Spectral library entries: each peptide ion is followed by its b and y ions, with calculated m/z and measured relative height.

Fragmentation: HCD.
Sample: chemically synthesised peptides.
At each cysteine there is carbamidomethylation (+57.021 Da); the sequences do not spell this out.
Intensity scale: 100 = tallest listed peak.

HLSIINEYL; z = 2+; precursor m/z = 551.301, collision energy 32
1. 132.102: 46 y1
2. 251.150: 39 b2
3. 295.165: 35 y2
4. 338.182: 20 b3
5. 451.266: 49 b4
6. 564.350: 44 b5
7. 678.393: 52 b6
8. 807.436: 100 b7

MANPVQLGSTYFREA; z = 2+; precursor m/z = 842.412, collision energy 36
1. 203.085: 26 b2
2. 219.098: 1 y2
3. 317.128: 31 b3
4. 375.199: 10 y3
5. 414.181: 10 b4
6. 513.249: 4 b5
7. 522.261: 12 y9++
8. 522.267: 12 y4
9. 641.308: 2 b6
10. 684.351: 2 y12++
11. 685.330: 13 y5
12. 786.378: 13 y6
13. 873.410: 17 y7
14. 930.432: 100 y8
15. 999.493: 1 b10
16. 1043.516: 64 y9
17. 1171.574: 69 y10
18. 1270.643: 16 y11
19. 1367.695: 41 y12
20. 1481.738: 3 y13
21. 1552.775: 1 y14

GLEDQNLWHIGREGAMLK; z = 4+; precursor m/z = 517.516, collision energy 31
1. 147.113: 60 y1
2. 171.113: 55 b2
3. 260.197: 23 y2
4. 300.155: 2 b3
5. 371.206: 2 y10+++
6. 391.237: 3 y3
7. 431.234: 36 y8++
8. 433.233: 3 y11+++
9. 487.776: 29 y9++
10. 508.942: 3 y13+++
11. 519.296: 5 y5
12. 551.628: 9 y14+++
13. 556.306: 100 y10++
14. 589.970: 22 y15+++
15. 632.984: 16 y16+++
16. 648.339: 4 y6
17. 649.345: 95 y11++
18. 705.887: 46 y12++
19. 762.909: 54 y13++
20. 826.938: 14 y14++
21. 861.461: 19 y8
22. 884.452: 9 y15++
23. 974.545: 18 y9
24. 1111.604: 11 y10

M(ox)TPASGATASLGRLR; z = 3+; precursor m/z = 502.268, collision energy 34
1. 175.119: 10 y1
2. 222.656: 1 y3++
3. 249.090: 12 b2
4. 288.203: 1 y2
5. 386.743: 1 y7++
6. 437.267: 3 y8++
7. 472.785: 2 y9++
8. 501.296: 11 y10++
9. 544.812: 36 y11++
10. 580.331: 33 y12++
11. 628.857: 100 y13++
12. 679.381: 3 y14++
13. 701.442: 2 y6
14. 772.479: 1 y7
15. 873.526: 2 y8
16. 1088.617: 1 y11

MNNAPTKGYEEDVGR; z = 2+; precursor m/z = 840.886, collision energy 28
1. 175.119: 7 y1
2. 246.091: 16 b2
3. 331.209: 40 y3
4. 360.134: 25 b3
5. 431.171: 28 b4
6. 446.236: 6 y4
7. 625.804: 27 y11++
8. 661.323: 14 y12++
9. 718.344: 17 y13++
10. 775.366: 14 y14++
11. 924.406: 43 y8
12. 1250.601: 100 y11
13. 1321.638: 15 y12
14. 1350.563: 23 b12

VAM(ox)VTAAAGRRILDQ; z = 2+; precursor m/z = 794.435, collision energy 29
1. 147.076: 5 y1
2. 171.113: 3 b2
3. 262.103: 3 y2
4. 318.148: 6 b3
5. 375.187: 2 y3
6. 417.217: 2 b4
7. 518.264: 1 b5
8. 535.807: 5 y10++
9. 550.803: 1 b11++
10. 586.331: 1 y11++
11. 589.301: 1 b6
12. 635.865: 4 y12++
13. 644.373: 3 y5
14. 660.339: 1 b7
15. 663.887: 4 b13++
16. 709.383: 1 y13++
17. 721.401: 100 b14++
18. 999.569: 1 y9

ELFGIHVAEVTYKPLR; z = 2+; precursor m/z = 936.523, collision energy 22
1. 175.119: 14 y1
2. 243.134: 11 b2
3. 385.256: 48 y3
4. 447.224: 24 b4
5. 513.351: 19 y4
6. 560.308: 22 b5
7. 656.872: 52 y11++
8. 676.414: 10 y5
9. 697.367: 37 b6
10. 741.925: 22 y13++
11. 777.462: 24 y6
12. 796.435: 58 b7
13. 815.459: 64 y14++
14. 867.472: 22 b8
15. 872.001: 14 y15++
16. 876.530: 27 y7
17. 996.515: 23 b9
18. 1005.573: 26 y8
19. 1076.610: 100 y9
20. 1095.583: 22 b10
21. 1175.678: 50 y10
22. 1312.737: 57 y11
23. 1487.789: 20 b13

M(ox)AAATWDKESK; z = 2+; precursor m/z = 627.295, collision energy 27
1. 147.113: 26 y1
2. 219.080: 100 b2
3. 234.145: 52 y2
4. 290.117: 72 b3
5. 361.154: 27 b4
6. 363.187: 9 y3
7. 462.202: 14 b5
8. 482.740: 10 y8++
9. 491.282: 35 y4
10. 518.259: 18 y9++
11. 553.777: 13 y10++
12. 606.309: 18 y5
13. 763.308: 12 b7
14. 792.389: 44 y6
15. 893.436: 72 y7
16. 964.473: 95 y8
17. 1020.445: 27 b9
18. 1035.510: 87 y9
19. 1106.548: 30 y10

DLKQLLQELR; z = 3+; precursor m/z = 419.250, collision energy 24
1. 175.119: 7 y1
2. 229.118: 4 b2
3. 243.140: 1 b4++
4. 273.156: 3 y4++
5. 288.203: 16 y2
6. 299.682: 2 b5++
7. 329.698: 3 y5++
8. 356.224: 2 b6++
9. 357.213: 5 b3
10. 386.240: 1 y6++
11. 417.246: 28 y3
12. 420.253: 1 b7++
13. 485.272: 16 b4
14. 514.317: 25 y8++
15. 545.304: 100 y4
16. 570.859: 1 y9++
17. 598.356: 56 b5
18. 658.388: 7 y5
19. 711.440: 6 b6
20. 771.472: 2 y6
21. 839.499: 1 b7
22. 899.531: 2 y7

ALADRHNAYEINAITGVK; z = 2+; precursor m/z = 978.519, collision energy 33
1. 147.113: 22 y1
2. 246.181: 5 y2
3. 303.203: 21 y3
4. 404.250: 45 y4
5. 506.752: 7 b9++
6. 517.334: 10 y5
7. 527.294: 9 b5
8. 571.273: 66 b10++
9. 588.372: 5 y6
10. 627.815: 26 b11++
11. 664.353: 6 b6
12. 684.836: 85 b12++
13. 702.414: 10 y7
14. 715.375: 3 y13++
15. 720.355: 100 b13++
16. 776.897: 7 b14++
17. 778.395: 8 b7
18. 793.426: 9 y14++
19. 815.499: 3 y8
20. 827.421: 8 b15++
21. 849.433: 9 b8
22. 855.932: 13 b16++
23. 905.466: 6 b17++
24. 1012.496: 9 b9
25. 1141.538: 31 b10
26. 1178.642: 3 y11
27. 1254.623: 12 b11
28. 1368.666: 11 b12
29. 1429.743: 4 y13
30. 1439.703: 19 b13
31. 1552.787: 10 b14
32. 1710.856: 5 b16